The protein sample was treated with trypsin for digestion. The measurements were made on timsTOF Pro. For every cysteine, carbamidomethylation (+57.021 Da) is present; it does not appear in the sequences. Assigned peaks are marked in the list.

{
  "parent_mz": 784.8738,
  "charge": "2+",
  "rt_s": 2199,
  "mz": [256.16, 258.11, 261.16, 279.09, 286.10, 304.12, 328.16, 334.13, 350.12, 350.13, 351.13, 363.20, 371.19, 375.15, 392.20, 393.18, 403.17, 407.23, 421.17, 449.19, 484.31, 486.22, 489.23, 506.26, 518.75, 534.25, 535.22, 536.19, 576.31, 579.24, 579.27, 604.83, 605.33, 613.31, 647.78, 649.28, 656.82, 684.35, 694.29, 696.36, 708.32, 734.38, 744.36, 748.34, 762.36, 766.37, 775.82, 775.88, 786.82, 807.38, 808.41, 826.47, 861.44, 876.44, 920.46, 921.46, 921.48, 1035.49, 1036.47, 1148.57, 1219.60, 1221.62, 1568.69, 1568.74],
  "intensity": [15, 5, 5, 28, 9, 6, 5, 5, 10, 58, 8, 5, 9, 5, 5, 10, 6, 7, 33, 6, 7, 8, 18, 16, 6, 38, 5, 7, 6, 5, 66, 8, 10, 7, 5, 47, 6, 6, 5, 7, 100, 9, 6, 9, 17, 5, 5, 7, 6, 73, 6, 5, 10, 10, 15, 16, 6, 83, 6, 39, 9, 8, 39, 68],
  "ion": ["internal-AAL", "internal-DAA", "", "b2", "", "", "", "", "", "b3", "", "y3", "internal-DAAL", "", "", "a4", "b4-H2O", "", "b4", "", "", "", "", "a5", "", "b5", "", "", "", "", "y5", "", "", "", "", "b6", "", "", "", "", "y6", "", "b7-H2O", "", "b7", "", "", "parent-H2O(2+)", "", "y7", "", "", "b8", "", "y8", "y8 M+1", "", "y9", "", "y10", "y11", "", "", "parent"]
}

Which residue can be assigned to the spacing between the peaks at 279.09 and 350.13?
The difference is 71.04, which corresponds to alanine (A), residue mass 71.04.

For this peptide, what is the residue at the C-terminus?
R = arginine.

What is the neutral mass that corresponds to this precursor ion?
Neutral mass = 2 × (m/z − 1.00728) = 1567.733 Da.

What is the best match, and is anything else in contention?
1) YDAALDLVETDTSR - 99%

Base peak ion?
The peak at m/z 708.32 is y6: the last 6 residues (ETDTSR), charge 1+.